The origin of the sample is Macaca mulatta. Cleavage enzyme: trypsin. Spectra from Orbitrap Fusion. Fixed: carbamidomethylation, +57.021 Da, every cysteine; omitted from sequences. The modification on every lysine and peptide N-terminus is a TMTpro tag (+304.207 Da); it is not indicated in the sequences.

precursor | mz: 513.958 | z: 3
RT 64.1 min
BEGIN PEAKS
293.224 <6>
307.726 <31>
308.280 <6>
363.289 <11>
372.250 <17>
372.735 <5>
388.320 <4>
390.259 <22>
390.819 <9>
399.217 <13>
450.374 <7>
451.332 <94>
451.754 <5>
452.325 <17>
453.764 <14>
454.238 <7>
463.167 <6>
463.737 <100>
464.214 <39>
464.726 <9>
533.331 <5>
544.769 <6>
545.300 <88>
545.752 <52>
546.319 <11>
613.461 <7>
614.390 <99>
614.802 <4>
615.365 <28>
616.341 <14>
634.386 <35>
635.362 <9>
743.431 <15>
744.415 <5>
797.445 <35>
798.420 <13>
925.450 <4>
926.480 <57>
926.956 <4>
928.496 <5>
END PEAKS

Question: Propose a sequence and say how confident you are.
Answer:
- DITYEYK, probability 0.99

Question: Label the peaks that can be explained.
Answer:
451.332	y1
453.764	y4²⁺
533.331	b2
614.390	y2
634.386	b3
743.431	y3
797.445	b4
926.480	b5

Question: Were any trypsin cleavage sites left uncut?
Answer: No missed cleavages.

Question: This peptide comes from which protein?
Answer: Protein-glutamine gamma-glutamyltransferase 4 (TGM4, A0A5F8AHV0), residues 433 to 439 (not unique: other genes encoding it, 1).

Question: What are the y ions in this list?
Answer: y1, y2, y3 and y4.